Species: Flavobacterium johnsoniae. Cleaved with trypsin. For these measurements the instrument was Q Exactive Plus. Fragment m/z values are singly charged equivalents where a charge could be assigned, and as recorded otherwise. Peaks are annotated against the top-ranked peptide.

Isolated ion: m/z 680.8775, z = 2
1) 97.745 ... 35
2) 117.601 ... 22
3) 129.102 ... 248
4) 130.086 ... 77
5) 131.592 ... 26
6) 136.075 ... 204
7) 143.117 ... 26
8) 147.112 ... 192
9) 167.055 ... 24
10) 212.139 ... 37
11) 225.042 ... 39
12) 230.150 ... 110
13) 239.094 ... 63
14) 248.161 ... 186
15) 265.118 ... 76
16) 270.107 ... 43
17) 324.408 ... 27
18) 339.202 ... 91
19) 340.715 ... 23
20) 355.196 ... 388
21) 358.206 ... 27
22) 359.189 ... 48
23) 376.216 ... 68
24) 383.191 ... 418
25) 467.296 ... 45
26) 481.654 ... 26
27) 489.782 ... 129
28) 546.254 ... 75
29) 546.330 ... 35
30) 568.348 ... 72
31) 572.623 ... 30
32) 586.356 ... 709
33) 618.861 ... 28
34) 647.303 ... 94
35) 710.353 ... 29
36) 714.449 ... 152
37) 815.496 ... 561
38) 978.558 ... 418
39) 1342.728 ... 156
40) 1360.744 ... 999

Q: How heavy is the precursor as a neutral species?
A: By the relation M = (m/z − 1.00728) × 2, M is 1359.740 Da.

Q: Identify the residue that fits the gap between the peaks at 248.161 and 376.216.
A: The spacing comes out at 128.055. That corresponds to glutamine (Q), residue mass 128.059.

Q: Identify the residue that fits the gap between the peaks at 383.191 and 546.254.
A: The spacing of 163.063 matches tyrosine (Y), whose residue mass is 163.063.

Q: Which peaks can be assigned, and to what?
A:
* 147.112 = y1
* 248.161 = y2
* 376.216 = y3
* 586.356 = y5
* 714.449 = y6
* 815.496 = y7
* 978.558 = y8
* 489.782 = y8^2
* 546.330 = y9^2
* 270.107 = b3
* 383.191 = b4
* 546.254 = b5
* 647.303 = b6
* 129.102 = y1-H2O
* 130.086 = y1-NH3
* 230.150 = y2-H2O
* 358.206 = y3-H2O
* 359.189 = y3-NH3
* 568.348 = y5-H2O
* 355.196 = a4
* 1360.744 = precursor
* 265.118 = int(YT)
* 339.202 = int(PIQ)
* 467.296 = int(KPIQ)
* 136.075 = Y immonium

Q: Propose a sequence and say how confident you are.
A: (-17.03)-QSALYTKPIQTK - 0.99

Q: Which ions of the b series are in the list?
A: b3, b4, b5 and b6.

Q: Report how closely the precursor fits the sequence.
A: Against the calculated m/z of 680.8772, the error is +0.5 ppm.